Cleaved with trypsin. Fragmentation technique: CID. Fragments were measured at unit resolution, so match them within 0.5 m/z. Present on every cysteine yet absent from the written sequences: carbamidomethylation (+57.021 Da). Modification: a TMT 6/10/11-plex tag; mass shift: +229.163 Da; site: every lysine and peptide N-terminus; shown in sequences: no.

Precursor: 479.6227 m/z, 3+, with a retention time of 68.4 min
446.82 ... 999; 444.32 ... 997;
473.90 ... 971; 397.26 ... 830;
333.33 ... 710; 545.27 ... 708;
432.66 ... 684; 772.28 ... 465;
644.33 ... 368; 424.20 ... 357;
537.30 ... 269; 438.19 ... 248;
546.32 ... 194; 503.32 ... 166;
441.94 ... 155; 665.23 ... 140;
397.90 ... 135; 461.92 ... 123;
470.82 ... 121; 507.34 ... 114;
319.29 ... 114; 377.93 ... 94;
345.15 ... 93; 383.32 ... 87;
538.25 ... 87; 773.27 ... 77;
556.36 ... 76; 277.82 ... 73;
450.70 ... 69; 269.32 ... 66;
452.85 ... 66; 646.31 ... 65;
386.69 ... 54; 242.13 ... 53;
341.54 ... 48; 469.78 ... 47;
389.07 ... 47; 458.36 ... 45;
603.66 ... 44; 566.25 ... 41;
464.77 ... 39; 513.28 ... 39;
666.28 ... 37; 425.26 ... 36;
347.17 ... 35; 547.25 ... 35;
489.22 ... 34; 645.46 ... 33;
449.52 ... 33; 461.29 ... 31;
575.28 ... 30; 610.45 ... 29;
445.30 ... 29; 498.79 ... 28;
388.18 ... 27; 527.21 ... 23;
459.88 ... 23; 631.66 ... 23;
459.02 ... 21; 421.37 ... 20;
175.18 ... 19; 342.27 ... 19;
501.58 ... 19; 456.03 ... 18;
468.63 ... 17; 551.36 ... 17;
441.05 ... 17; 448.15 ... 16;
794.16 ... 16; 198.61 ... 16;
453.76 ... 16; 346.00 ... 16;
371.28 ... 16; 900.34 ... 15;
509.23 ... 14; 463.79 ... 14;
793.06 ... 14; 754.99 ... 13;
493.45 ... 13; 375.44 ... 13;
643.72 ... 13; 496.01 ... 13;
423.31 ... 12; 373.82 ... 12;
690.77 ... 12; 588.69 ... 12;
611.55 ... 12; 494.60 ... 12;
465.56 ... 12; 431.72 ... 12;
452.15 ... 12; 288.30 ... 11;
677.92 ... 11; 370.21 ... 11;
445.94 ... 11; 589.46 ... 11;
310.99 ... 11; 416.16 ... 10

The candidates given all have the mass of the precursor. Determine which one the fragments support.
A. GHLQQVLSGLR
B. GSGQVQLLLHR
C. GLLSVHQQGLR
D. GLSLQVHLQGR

A fits best. In terms of matched b and y ions, the counts are 23 for A, 8 for B, 7 for C and 4 for D.

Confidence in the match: very strong, 99%
Annotated peaks: b4^2+ at 333.33; y3 at 345.15; y7^2+ at 386.69; b5^2+ at 397.26; b2 at 424.20; b2 isotope at 425.26; b6-NH3^2+ or b6-H2O^2+ at 438.19; y8-H2O^2+ at 441.94; b6^2+ at 446.82; y8^2+ at 450.70; precursor-H2O^3+ at 473.90; b7^2+ at 503.32; y9^2+ at 507.34; b3 at 537.30; b3 isotope at 538.25; y5 at 545.27; y5 isotope at 546.32; b9^2+ at 575.28; y6 at 644.33; y6 isotope at 645.46; b4 at 665.23; b4 isotope at 666.28; y7 at 772.28; y7 isotope at 773.27